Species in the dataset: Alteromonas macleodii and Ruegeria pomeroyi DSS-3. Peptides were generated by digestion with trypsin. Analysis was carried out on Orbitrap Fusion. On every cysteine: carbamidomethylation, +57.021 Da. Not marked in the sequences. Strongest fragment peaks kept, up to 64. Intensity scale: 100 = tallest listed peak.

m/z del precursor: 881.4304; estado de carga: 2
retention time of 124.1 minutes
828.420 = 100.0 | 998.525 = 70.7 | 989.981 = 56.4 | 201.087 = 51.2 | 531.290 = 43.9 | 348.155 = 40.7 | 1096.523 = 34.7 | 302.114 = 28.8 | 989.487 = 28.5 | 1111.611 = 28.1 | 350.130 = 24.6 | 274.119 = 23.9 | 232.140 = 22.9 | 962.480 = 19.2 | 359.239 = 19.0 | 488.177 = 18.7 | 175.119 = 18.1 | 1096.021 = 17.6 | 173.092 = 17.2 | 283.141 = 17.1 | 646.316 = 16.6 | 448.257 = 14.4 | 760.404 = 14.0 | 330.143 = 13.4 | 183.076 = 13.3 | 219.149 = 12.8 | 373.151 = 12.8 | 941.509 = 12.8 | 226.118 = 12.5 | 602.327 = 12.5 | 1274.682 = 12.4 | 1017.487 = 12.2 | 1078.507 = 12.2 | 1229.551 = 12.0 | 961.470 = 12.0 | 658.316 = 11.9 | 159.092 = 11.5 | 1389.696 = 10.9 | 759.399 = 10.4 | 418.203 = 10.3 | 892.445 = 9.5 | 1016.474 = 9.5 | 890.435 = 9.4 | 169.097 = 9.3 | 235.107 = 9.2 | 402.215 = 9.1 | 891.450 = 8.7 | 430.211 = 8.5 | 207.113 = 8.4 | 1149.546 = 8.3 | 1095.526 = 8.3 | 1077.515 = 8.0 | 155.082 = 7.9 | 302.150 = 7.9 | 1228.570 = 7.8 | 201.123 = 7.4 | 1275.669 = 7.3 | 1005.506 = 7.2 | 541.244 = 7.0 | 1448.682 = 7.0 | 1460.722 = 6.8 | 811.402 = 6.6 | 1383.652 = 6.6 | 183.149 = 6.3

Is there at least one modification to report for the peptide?
No reportable modification.

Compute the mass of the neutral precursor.
1760.846 Da, calculated as (m/z − 1.00728) × 2.

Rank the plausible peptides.
DWADYLGLPEGADLAR
Match confidence: 0.90

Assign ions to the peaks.
imm. W: 159.092
y1+: 175.119
a2+: 274.119
b2+: 302.114
y3+: 359.239
b3+: 373.151
b4+: 488.177
y6+: 602.327
y8-NH3+: 811.402
y8+: 828.420
y9+: 941.509
y10+: 998.525
y11+: 1111.611
y12+: 1274.682
y13+: 1389.696